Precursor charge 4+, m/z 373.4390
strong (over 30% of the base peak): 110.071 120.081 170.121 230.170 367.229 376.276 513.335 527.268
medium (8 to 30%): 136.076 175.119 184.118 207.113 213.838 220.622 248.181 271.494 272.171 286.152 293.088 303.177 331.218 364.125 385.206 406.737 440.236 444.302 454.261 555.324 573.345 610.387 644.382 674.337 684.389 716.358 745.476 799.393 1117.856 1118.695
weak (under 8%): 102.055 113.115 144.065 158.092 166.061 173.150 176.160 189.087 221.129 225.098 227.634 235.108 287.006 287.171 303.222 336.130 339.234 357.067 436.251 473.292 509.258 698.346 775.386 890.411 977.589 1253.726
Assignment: [TMT6plex]-HSFDTFSHQR (firm, 99%)
Modified residues: a TMT 6/10/11-plex tag on the N-terminus | Chemical formula: C63[13C]4H96N19[15N]O19 | Monoisotopic mass: 1489.7265 Da | Intensity explained: 55% | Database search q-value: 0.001 | Measured neutral mass: 1489.727 Da | Stretches of unproven order: none
Fragment annotation: 110.071 imm. H, 120.081 imm. F, 158.092 y1-NH3, 175.119 y1, 184.118 b1++, 207.113 internal SF-CO, 220.622 y3++, 225.098 internal SH, 227.634 b2++, 230.170 whole tag, 235.108 internal SF, 286.152 y2-NH3, 303.177 y2, 339.234 a1, 367.229 b1, 436.251 b2-H2O, 440.236 y3, 454.261 b2, 509.258 y4-H2O, 527.268 y4, 674.337 y5, 698.346 b4-H2O, 716.358 b4, 775.386 y6, 799.393 b5-H2O, 890.411 y7

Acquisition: Sample: Homo sapiens. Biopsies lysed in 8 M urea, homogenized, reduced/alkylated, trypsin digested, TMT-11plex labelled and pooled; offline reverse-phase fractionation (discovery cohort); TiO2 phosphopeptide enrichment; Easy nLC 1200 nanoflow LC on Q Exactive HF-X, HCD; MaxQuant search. The sample: material: esophageal biopsy; multiplexed: Barrett's esophagus, paired adjacent normal and non-Barrett's control biopsies. Proteins were proteolysed with trypsin. The mass spectrometer was Q Exactive HF-X. Where isotope peaks gave a fragment's charge, it was converted to its singly charged m/z.